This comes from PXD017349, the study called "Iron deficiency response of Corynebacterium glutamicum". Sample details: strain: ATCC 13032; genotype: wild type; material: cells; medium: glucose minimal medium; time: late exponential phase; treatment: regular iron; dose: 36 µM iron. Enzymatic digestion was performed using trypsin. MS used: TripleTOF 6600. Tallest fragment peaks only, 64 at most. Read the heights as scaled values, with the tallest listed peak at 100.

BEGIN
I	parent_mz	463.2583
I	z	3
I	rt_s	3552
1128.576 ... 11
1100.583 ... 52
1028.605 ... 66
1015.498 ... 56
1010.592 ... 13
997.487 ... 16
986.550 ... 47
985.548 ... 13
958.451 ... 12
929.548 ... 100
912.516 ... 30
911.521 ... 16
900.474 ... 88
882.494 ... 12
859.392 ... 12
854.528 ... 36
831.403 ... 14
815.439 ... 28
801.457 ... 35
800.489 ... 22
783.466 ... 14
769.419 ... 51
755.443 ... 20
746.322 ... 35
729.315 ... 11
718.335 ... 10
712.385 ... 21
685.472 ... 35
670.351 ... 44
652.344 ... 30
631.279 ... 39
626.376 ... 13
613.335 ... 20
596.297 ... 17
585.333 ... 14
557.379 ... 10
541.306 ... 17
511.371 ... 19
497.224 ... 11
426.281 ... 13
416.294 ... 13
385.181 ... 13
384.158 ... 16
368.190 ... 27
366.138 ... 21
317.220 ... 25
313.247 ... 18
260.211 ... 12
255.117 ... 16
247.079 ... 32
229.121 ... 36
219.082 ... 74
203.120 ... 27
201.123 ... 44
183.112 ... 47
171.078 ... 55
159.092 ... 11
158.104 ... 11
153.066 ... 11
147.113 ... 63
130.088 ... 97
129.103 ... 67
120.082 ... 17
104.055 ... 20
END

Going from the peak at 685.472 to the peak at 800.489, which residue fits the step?
Subtraction gives 115.017, which matches the residue mass of aspartate (D) (115.027).

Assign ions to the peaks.
y8 929.548 | y1-17 130.088 | y1-18 129.103 | y9 1028.605 | y1 147.113 | a10 1100.583 | a2 201.123 | b2 229.121 | y6 685.472 | y8-17 912.516 | y3 317.220 | y7 800.489 | imm(M) 104.055 | y8-18 911.521 | a7 831.403 | y7-17 783.466 | y9-18 1010.592 | internal RLVG 426.281 | y4 416.294 | b7 859.392 | b10 1128.576

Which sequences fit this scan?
{"LDMVEDRLVGIK": "99%"}